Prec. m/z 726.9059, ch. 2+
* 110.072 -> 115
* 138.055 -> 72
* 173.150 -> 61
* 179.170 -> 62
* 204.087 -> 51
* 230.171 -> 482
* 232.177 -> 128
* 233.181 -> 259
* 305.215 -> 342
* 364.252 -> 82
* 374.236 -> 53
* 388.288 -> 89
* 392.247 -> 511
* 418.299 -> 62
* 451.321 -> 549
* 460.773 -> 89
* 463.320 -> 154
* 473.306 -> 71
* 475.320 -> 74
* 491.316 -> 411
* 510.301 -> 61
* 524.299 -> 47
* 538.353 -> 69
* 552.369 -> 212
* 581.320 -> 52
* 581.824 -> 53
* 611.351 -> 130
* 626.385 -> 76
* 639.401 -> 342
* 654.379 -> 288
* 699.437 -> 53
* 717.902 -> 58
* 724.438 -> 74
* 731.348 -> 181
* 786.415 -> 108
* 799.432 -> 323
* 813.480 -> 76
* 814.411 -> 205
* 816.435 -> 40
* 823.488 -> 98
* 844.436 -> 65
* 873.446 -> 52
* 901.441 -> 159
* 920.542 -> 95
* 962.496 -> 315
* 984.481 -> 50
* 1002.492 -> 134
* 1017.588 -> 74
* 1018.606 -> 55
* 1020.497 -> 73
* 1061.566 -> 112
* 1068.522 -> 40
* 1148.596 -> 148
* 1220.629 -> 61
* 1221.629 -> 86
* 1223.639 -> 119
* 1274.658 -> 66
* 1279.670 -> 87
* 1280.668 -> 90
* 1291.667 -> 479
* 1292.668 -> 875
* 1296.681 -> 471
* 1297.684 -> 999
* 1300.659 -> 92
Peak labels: 451.321 is y1, 552.369 is y2, 639.401 is y3, 799.432 is y4, 962.496 is y5, 1061.566 is y6, 392.247 is b1, 491.316 is b2, 654.379 is b3, 814.411 is b4, 901.441 is b5, 1002.492 is b6, 473.306 is b2-H2O, 984.481 is b6-H2O, 364.252 is a1, 463.320 is a2, 626.385 is a3, 786.415 is a4, 873.446 is a5, 717.902 is parent-H2O 2+, 305.215 is intact tag
Call: [TMTpro]-SVYC[Carbamidomethyl]STK[TMTpro]
Confidence: high, 99%
Mods: a TMTpro tag on the N-terminus, carbamidomethylation on C4 and a TMTpro tag on K7; Share of listed intensity explained: 41%; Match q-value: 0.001; From protein: L-xylulose reductase (DCXR, Q7Z4W1); Location: 147-153; Neutral mass: 1451.797 Da; Termini: one end was not made by the enzyme

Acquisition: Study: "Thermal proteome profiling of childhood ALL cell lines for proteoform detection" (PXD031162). The sample was sourced from Homo sapiens. Cells heated 3 min at 8 temperatures (41–63 °C), freeze-thaw lysis, soluble fraction digested with Lys-C/trypsin, TMTpro 16-plex labeled (two cell lines per set), HiRIEF fractionation (pI 3-10), nanoLC C18 on Q Exactive HF, DDA top5 HCD. Sample conditions: material: cells; health: childhood B cell precursor acute lymphoblastic leukemia; extract: soluble protein after heat treatment; fraction: 57. The protein sample was treated with trypsin for digestion. Instrument: Q Exactive HF (fragmentation by HCD).